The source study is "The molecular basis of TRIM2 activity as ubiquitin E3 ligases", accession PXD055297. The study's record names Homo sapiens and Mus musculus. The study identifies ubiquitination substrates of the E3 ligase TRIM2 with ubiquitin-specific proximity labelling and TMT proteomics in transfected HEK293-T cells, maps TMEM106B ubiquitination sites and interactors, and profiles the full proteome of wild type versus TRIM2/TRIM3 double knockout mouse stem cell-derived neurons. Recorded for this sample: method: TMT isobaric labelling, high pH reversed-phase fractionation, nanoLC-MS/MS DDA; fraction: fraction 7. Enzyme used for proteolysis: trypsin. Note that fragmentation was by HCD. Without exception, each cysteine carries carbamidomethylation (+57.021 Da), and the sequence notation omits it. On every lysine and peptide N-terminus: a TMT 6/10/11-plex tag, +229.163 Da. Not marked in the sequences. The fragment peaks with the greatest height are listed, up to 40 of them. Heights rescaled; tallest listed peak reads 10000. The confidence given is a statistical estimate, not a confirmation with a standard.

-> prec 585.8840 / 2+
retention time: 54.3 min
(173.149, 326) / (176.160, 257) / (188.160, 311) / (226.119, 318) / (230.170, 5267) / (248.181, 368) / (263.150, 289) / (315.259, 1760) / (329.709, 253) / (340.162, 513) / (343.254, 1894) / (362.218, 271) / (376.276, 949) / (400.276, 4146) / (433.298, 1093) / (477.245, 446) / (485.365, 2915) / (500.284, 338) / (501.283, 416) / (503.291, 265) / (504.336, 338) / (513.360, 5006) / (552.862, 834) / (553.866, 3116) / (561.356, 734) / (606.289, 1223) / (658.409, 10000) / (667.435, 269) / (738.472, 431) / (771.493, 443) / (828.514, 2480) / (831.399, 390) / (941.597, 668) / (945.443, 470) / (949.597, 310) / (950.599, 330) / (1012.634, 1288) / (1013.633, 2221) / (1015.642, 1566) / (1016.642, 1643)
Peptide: IGLPGAGK 90%; or LGLPGAGK 5%
These differ only by I and L, which have the same mass.
Chemical formula: C48[13C]8H97N11[15N]2O13 | Share of listed intensity explained: 68% | Residues the ladder does not order: none
Fragment matches for the leading candidate: {"658.409": "y(5)", "230.170": "whole tag", "513.360": "b(3)", "400.276": "b(2)", "485.365": "a(3)", "828.514": "y(7)", "343.254": "b(1)", "315.259": "a(1)", "433.298": "y(2)", "376.276": "y(1)", "561.356": "y(4)", "771.493": "y(6)", "738.472": "b(6)", "504.336": "y(3)", "226.119": "int(PGA)", "667.435": "b(5)", "329.709": "y(5)^2"}